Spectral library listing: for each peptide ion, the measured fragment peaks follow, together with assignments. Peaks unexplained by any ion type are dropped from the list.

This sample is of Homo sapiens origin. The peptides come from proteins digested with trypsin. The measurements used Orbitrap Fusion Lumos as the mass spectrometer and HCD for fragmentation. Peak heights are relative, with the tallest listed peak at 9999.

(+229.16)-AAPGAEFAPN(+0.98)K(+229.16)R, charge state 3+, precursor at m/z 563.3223
Mz 120.08 Int 3430 "imm(F)", Mz 175.12 Int 1910 "y1", Mz 230.17 Int 3672 "tag ion", Mz 266.69 Int 9999 "y2^2+", Mz 273.21 Int 958 "a1", Mz 301.21 Int 2382 "b1", Mz 344.25 Int 896 "a2", Mz 355.16 Int 711 "int PGAE"
Mz 364.22 Int 684 "y4-NH3^2+", Mz 372.24 Int 3613 "b2", Mz 372.73 Int 751 "y4^2+", Mz 481.78 Int 2795 "y6^2+", Mz 526.32 Int 1604 "b4", Mz 532.38 Int 2259 "y2", Mz 569.36 Int 670 "a5", Mz 597.36 Int 2141 "b5"
Mz 658.86 Int 5758 "y10^2+", Mz 694.38 Int 2383 "y11^2+", Mz 698.40 Int 774 "a6", Mz 726.40 Int 5377 "b6", Mz 744.45 Int 1354 "y4", Mz 815.49 Int 659 "y5", Mz 873.47 Int 1172 "b7", Mz 944.50 Int 1135 "b8"
Mz 962.56 Int 525 "y6", Mz 1156.58 Int 2029 "b10", Mz 1316.72 Int 661 "y10"
Confidence in the match: 0.99

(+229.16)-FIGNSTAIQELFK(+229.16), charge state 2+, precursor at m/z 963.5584
Mz 120.08 Int 1367 "imm(F)", Mz 230.17 Int 9999 "tag ion", Mz 258.11 Int 779 "int QE", Mz 349.24 Int 2168 "a1", Mz 376.28 Int 5312 "y1", Mz 377.24 Int 5151 "b1", Mz 462.33 Int 874 "a2", Mz 490.32 Int 3463 "b2"
Mz 523.35 Int 2559 "y2", Mz 530.82 Int 1061 "y7-NH3^2+", Mz 547.34 Int 654 "b3", Mz 636.43 Int 2227 "y3", Mz 661.39 Int 1473 "b4", Mz 748.42 Int 1073 "b5", Mz 765.47 Int 2187 "y4", Mz 849.48 Int 2174 "b6"
Mz 876.51 Int 967 "y5-NH3", Mz 893.53 Int 2732 "y5", Mz 920.51 Int 3034 "b7", Mz 955.05 Int 2334 "precursor-NH3^2+", Mz 955.55 Int 3195 "precursor-NH3^2+ 13C", Mz 1006.61 Int 1317 "y6", Mz 1033.59 Int 2472 "b8", Mz 1077.66 Int 1294 "y7"
Mz 1161.67 Int 1312 "b9", Mz 1265.75 Int 941 "y9", Mz 1290.68 Int 1137 "b10", Mz 1291.69 Int 1410 "b10 13C", Mz 1403.78 Int 736 "b11", Mz 1404.78 Int 942 "b11 13C", Mz 1436.80 Int 875 "y11", Mz 1437.80 Int 1229 "y11 13C"
Mz 1550.85 Int 881 "b12"
Confidence in the match: 0.99

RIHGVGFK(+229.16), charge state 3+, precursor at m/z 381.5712
Mz 110.07 Int 6518 "imm(H)", Mz 112.09 Int 840 "imm(R-NH3)", Mz 120.08 Int 4150 "imm(F)", Mz 195.12 Int 1743 "b3-H2O^2+", Mz 204.13 Int 9189 "b3^2+", Mz 230.17 Int 7636 "tag ion", Mz 232.64 Int 2749 "b4^2+", Mz 242.20 Int 1933 "a2"
Mz 270.19 Int 3083 "b2", Mz 376.28 Int 9999 "y1", Mz 379.26 Int 833 "a3", Mz 407.25 Int 1068 "b3", Mz 436.28 Int 1265 "a4", Mz 464.27 Int 5107 "b4", Mz 523.34 Int 1875 "y2", Mz 580.37 Int 5952 "y3"
Mz 592.37 Int 381 "a6", Mz 620.36 Int 576 "b6"
Confidence in the match: 0.99

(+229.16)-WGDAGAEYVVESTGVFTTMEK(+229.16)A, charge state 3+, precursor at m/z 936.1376
Mz 120.08 Int 1612 "imm(F)", Mz 136.08 Int 7348 "imm(Y)", Mz 201.12 Int 426 "int VE-CO", Mz 229.12 Int 981 "int VE", Mz 230.17 Int 4304 "tag ion", Mz 298.14 Int 624 "int VES-H2O", Mz 316.15 Int 581 "int VES", Mz 447.31 Int 3244 "y2"
Mz 576.35 Int 2226 "y3", Mz 588.30 Int 1527 "b3", Mz 659.35 Int 933 "b4", Mz 707.40 Int 2241 "y4", Mz 716.36 Int 1225 "b5", Mz 787.39 Int 2822 "b6", Mz 808.44 Int 2171 "y5", Mz 909.49 Int 2820 "y6"
Mz 916.43 Int 9999 "b7", Mz 1051.50 Int 635 "a8", Mz 1056.56 Int 4736 "y7", Mz 1079.50 Int 7143 "b8", Mz 1155.63 Int 717 "y8", Mz 1156.63 Int 845 "y8 13C", Mz 1178.57 Int 4758 "b9", Mz 1212.65 Int 1361 "y9"
Mz 1213.65 Int 1706 "y9 13C", Mz 1277.64 Int 1007 "b10", Mz 1313.69 Int 1101 "y10", Mz 1400.74 Int 759 "y11"
Confidence in the match: 0.99